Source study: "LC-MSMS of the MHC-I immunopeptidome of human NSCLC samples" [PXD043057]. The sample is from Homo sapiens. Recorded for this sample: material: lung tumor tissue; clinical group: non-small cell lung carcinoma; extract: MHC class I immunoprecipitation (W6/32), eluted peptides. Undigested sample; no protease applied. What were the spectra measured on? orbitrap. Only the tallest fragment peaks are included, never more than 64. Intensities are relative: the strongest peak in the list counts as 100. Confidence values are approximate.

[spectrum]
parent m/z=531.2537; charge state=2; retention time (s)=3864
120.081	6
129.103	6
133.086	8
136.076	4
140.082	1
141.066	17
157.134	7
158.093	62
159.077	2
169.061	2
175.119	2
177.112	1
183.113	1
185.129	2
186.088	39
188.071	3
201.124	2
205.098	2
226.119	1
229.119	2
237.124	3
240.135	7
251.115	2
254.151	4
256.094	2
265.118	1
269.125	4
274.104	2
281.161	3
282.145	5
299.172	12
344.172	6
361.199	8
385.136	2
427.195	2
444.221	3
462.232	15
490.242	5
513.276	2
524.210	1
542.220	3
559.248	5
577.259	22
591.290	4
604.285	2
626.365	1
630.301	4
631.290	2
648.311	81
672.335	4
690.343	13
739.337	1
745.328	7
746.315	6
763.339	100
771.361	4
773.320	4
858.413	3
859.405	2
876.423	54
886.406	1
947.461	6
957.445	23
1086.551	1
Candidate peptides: {"NAIDGTERW": "99%"}
Mods: none
Matched intensity: 73%
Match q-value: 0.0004
Protein match: Laminin subunit alpha-5 (LAMA5, O15230)
Species: Homo sapiens
Labelled peaks:
205.098 y1+
361.199 y2+
490.242 y3+
591.290 y4+
648.311 y5+
763.339 y6+
876.423 y7+
947.461 y8+
186.088 b2+
299.172 b3+
344.172 y2-NH3+
630.301 y5-H2O+
631.290 y5-NH3+
745.328 y6-H2O+
746.315 y6-NH3+
858.413 y7-H2O+
169.061 b2-NH3+
281.161 b3-H2O+
282.145 b3-NH3+
158.093 a2+
141.066 int GT-H2O
157.134 int AI-CO
159.077 int GT
185.129 int AI
201.124 int ID-CO
229.119 int ID
256.094 int DGT-H2O
274.104 int DGT
444.221 int GTER